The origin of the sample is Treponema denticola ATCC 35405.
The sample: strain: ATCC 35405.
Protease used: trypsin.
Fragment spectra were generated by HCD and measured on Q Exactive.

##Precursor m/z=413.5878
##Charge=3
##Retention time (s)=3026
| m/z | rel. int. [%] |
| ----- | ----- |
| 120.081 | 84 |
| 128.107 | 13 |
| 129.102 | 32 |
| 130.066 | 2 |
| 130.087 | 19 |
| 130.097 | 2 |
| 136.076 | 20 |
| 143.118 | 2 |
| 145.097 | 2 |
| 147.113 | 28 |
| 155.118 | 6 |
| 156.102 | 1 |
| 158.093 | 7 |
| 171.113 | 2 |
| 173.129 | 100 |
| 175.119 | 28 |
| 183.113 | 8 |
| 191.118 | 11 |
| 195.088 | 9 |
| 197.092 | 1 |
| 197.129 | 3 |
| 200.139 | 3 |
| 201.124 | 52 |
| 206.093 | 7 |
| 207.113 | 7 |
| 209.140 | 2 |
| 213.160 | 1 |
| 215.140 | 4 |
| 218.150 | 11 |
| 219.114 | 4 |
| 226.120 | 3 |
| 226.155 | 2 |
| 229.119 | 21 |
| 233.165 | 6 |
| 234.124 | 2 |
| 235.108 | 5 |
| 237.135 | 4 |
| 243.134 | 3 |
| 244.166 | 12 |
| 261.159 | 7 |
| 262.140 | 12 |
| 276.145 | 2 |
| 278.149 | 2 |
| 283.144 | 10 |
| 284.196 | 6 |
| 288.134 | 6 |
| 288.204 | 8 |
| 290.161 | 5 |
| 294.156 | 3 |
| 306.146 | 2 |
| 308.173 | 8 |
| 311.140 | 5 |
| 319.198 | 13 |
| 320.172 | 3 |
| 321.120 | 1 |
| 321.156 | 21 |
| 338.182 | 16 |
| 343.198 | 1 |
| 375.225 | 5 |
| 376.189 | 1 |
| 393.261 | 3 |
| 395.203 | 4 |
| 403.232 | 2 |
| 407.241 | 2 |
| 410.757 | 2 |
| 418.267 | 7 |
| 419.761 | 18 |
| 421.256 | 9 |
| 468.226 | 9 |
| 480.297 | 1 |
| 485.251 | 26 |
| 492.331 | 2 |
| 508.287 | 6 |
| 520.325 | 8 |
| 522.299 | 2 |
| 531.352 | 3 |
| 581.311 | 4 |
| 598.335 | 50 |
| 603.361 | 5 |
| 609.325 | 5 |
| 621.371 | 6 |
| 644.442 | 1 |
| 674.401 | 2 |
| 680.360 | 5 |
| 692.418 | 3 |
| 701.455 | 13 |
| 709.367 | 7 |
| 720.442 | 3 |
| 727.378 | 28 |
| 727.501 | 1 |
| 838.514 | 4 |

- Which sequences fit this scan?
  TVTVHGLIVTAK [firm, 99%]

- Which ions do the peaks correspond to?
  y1-H2O = 129.10, y1-NH3 = 130.09, y1 = 147.11, a2 = 173.13, b2-H2O = 183.11, y2-H2O = 200.14, b2 = 201.12, y2 = 218.15, internal GLI = 284.20, internal VHG = 294.16, internal HGL = 308.17, y3 = 319.20, internal TVH-H2O = 320.17, internal TVH = 338.18, internal TVHG = 395.20, internal VHGL = 407.24, y8-H2O++ = 410.76, y4 = 418.27, y8++ = 419.76, internal HGLI = 421.26, y5 = 531.35, y6 = 644.44, y7 = 701.46, y8 = 838.51

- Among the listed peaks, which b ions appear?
  b2.

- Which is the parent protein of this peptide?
  Transcription elongation factor GreA (greA, Q73J81), residues 739 to 750.

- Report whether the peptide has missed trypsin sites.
  It has none.